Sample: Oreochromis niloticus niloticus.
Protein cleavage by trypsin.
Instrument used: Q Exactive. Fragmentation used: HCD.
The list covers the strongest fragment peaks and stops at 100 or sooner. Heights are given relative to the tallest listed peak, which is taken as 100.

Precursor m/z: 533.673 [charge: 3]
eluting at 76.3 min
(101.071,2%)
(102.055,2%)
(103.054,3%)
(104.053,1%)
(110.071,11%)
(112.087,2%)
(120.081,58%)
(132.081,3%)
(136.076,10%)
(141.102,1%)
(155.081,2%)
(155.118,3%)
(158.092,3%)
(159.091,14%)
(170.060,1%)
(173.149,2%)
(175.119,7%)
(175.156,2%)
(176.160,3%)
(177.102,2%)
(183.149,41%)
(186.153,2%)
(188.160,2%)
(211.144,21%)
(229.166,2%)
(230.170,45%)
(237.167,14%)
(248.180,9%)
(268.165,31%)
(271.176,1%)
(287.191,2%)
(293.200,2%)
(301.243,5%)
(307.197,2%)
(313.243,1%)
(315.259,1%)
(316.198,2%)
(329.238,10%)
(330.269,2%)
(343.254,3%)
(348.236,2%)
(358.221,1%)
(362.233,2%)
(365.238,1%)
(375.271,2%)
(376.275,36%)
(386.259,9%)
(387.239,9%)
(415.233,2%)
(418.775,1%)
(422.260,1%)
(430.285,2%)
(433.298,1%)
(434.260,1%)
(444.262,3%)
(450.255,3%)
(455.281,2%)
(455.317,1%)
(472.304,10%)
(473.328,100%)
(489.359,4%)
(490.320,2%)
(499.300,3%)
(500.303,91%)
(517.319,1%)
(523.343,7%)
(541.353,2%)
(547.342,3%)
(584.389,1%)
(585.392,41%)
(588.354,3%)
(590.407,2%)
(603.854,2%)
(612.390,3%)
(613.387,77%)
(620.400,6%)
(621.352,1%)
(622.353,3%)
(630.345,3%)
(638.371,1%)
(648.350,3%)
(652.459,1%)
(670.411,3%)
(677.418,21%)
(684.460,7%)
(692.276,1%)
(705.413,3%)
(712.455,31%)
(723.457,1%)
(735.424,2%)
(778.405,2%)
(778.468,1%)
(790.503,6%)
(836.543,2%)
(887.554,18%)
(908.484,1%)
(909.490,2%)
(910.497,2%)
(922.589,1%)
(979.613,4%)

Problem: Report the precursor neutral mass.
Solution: In daltons, 1597.997, from (m/z − 1.00728) × 3.

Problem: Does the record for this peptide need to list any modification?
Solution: Reportable modification: yes; a TMT 6/10/11-plex tag on the N-terminus and a TMT 6/10/11-plex tag on K11.

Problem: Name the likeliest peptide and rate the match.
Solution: (+229.16)-VGNIVPLGFPK(+229.16) (very strong, 99%)

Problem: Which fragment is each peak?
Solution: 376.28 is y1 | 473.33 is y2 | 237.17 is y2(2+) | 620.40 is y3 | 677.42 is y4 | 790.50 is y5 | 887.55 is y6 | 329.24 is b1 | 386.26 is b2 | 500.30 is b3 | 613.39 is b4 | 712.46 is b5 | 922.59 is b7 | 979.61 is b8 | 455.32 is y2-18 | 387.24 is y5-17(2+) | 301.24 is a1 | 472.30 is a3 | 585.39 is a4 | 684.46 is a5 | 183.15 is internal PL-28 | 211.14 is internal PL | 268.17 is internal PLG | 415.23 is internal PLGF | 120.08 is immonium F | 230.17 is intact tag

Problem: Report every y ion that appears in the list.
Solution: y1, y2, y3, y4, y5 and y6.